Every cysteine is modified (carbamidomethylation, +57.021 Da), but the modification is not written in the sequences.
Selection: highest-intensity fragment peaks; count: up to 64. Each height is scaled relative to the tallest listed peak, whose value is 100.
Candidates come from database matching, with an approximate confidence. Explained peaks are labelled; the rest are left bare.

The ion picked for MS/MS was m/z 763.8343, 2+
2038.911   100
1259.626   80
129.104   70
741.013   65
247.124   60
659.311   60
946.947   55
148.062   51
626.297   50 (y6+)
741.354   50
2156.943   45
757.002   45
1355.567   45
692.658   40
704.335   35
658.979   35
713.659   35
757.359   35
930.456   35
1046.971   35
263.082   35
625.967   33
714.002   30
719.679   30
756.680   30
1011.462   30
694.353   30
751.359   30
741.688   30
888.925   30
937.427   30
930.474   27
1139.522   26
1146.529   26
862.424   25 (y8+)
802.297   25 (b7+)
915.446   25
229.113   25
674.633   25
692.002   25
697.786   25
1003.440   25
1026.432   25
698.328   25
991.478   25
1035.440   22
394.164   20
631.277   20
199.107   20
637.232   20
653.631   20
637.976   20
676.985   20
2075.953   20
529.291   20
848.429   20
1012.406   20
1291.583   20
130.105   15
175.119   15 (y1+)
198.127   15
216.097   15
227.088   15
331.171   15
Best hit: [+42.0106]-SSDFGEHVGEHAGR (90%)
Monoisotopic mass: 1525.6546 Da | Mass error: -0.4 ppm | Cleavages seen: 4 of 13 | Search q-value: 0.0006 | Order not fixed by the main ion series: S1-E6, G9-G13

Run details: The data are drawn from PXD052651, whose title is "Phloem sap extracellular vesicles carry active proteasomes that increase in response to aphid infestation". The sample analysed here came from Cucumis melo var. momordica. Recorded for this sample: material: phloem sap extracellular vesicles. Digested with trypsin. Acquisition was done on TripleTOF 5600.